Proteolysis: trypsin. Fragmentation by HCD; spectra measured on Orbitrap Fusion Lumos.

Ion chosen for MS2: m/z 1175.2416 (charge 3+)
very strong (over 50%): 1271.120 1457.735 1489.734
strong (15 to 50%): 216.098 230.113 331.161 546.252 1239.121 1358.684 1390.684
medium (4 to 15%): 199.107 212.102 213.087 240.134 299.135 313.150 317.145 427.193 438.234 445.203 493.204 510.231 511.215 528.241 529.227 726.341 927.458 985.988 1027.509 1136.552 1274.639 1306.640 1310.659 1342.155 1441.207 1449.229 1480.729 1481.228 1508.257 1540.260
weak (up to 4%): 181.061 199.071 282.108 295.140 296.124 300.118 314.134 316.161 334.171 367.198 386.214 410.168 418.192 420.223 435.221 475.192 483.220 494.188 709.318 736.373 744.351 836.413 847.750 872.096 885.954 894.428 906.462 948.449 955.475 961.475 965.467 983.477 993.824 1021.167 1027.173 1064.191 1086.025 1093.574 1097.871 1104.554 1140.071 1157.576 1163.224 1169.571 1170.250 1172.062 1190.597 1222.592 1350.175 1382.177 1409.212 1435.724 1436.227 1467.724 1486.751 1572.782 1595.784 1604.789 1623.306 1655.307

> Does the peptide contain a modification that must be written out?
Yes; oxidation on M30.

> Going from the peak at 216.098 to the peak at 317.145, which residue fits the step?
Peak-to-peak difference 101.047; matches threonine (T), residue mass 101.048.

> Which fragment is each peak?
199.071	b2-NH3+
199.107	int. TP
212.102	int. PN
216.098	b2+
230.113	int. QT
240.134	int. PAA
299.135	b3-H2O+
300.118	b3-NH3+
313.150	int. TQT-H2O
317.145	b3+
331.161	int. TQT
367.198	int. PTPA
386.214	y3+
427.193	b4-H2O+
438.234	int. PTPAA
445.203	b4+
528.241	b5-H2O+
529.227	b5-NH3+
546.252	b5+
726.341	b7-H2O+
736.373	y14++
744.351	b7+
836.413	y16++
885.954	y17++
894.428	b9-H2O+
965.467	b10-H2O+
983.477	b10+
985.988	y19++
1086.025	y21++
1093.574	y11-CH4SO+
1104.554	y22-CH4SO++
1136.552	y22++
1140.071	y23-CH4SO++
1157.576	y11+
1169.571	precursor-NH3+++
1172.062	y23++
1190.597	y24-CH4SO++
1222.592	y24++
1239.121	y25-CH4SO++
1271.120	y25++
1274.639	y26-CH4SO++
1306.640	y26++
1342.155	y27++
1358.684	y28-CH4SO++
1382.177	y28-NH3++
1390.684	y28++
1409.212	y29-CH4SO++
1441.207	y29++
1457.735	y30-CH4SO++
1480.729	y30-H2O++
1481.228	y30-NH3++
1489.734	y30++
1508.257	y31-CH4SO++
1540.260	y31++
1595.784	y32-NH3++

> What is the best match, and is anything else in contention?
SQTQTPTPAAPTATAEAEVAETGRPASAVM[Oxidation]QAPNR
Estimated probability: 99%

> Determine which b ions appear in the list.
b2, b3, b4, b5, b7 and b10.

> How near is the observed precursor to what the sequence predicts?
The theoretical m/z is 1175.2409, which gives an error of +0.6 ppm.

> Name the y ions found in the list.
y3, y11, y14, y16, y17, y19, y21, y22, y23, y24, y25, y26, y27, y28, y29, y30 and y31.